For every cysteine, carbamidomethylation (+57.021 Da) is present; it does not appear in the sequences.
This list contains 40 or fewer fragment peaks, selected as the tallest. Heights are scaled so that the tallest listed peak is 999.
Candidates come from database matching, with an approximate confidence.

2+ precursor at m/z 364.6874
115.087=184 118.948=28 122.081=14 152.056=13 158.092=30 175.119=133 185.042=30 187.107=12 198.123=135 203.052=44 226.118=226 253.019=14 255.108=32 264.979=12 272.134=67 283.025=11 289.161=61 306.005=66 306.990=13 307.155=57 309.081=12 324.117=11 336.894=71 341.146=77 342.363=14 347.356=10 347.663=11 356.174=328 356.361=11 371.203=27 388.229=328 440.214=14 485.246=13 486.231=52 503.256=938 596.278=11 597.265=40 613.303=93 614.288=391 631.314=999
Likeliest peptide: PQDVNR, 99%
Modified residues: none | Formula: C29H49N11O11 | Cleavages seen: 5 of 5
Ion assignments:
m/z 631.314: y5
m/z 503.256: y4
m/z 614.288: y5-NH3
m/z 356.174: prec-NH3^2
m/z 388.229: y3
m/z 226.118: b2
m/z 198.123: a2
m/z 175.119: y1
m/z 613.303: y5-H2O
m/z 341.146: b3
m/z 272.134: y2-NH3
m/z 289.161: y2
m/z 307.155: y5-H2O^2
m/z 486.231: y4-NH3
m/z 158.092: y1-NH3
m/z 371.203: y3-NH3
m/z 440.214: b4
m/z 485.246: y4-H2O
m/z 324.117: b3-NH3

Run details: organism=Homo sapiens. The proteins had been digested by trypsin. Which fragmentation method? HCD.